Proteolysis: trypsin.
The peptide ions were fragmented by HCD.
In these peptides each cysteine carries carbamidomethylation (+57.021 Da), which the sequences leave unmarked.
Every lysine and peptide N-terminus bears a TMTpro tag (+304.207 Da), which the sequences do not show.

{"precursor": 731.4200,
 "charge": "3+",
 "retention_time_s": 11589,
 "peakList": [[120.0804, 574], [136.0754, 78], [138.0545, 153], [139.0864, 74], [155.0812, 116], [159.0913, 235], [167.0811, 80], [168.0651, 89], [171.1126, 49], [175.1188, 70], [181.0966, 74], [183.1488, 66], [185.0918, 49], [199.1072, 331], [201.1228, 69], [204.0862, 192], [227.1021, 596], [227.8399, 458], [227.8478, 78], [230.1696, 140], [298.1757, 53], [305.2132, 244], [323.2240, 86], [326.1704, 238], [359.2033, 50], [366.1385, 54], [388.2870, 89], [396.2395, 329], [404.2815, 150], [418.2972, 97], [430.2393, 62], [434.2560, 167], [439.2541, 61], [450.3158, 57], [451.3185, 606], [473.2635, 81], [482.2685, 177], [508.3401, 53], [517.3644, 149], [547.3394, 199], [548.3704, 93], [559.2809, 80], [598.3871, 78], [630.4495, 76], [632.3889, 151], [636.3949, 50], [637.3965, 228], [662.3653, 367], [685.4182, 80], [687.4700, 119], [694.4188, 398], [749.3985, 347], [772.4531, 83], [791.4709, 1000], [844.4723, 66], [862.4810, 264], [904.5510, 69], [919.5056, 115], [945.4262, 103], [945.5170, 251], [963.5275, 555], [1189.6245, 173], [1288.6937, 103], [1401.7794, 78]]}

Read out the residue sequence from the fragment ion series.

Precursor m/z 731.4200 at 3+ works out to 2191.238 Da neutral mass.

Beginning at water plus a proton (19.018), read the y ions from the C-terminus:
y1 451.3185: +432.3007 = K(+304.21)
y2 637.3965: +186.0780 = W
y3 694.4188: +57.0223 = G
y4 791.4709: +97.0521 = P
y5 904.5510: +113.0801 = L/I
Last y ion to whole peptide (MH+): 1287.69 = an unassigned stretch

Start at 1.007 (a proton) and follow the b series from the N-terminus:
b1 434.2560: +433.2487 = E with the terminal +304.21
b2 547.3394: +113.0834 = L/I
b3 662.3653: +115.0259 = D
b4 749.3985: +87.0332 = S
b5 862.4810: +113.0825 = L/I
b6 963.5275: +101.0465 = T
b8 1189.6245: +226.0970 = a mass that would fit E + P
b9 1288.6937: +99.0692 = V
b10 1401.7794: +113.0857 = L/I

So far the sequence reads ELDSLT[226.0970]VLPGWK, with masses in place of the unread parts. Read L as L or I.

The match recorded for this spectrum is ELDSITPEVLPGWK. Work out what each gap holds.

Gap 226.0970 -> PE (226.095)
Calculated mass 2191.239 Da; observed 2191.238 Da.

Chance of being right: 99%
Peak annotations: 155.0812 -> internal PG, 159.0913 -> W immonium, 171.1126 -> internal TP-CO, 181.0966 -> internal TP-H2O, 199.1072 -> internal TP, 201.1228 -> internal SI, 227.1021 -> internal PE, 305.2132 -> cleaved tag, 326.1704 -> internal PEV, 396.2395 -> y4++, 434.2560 -> b1, 439.2541 -> internal PEVL, 451.3185 -> y1, 547.3394 -> b2, 637.3965 -> y2, 662.3653 -> b3, 694.4188 -> y3, 749.3985 -> b4, 791.4709 -> y4, 844.4723 -> b5-H2O, 862.4810 -> b5, 904.5510 -> y5, 945.5170 -> b6-H2O, 963.5275 -> b6, 1189.6245 -> b8, 1288.6937 -> b9, 1401.7794 -> b10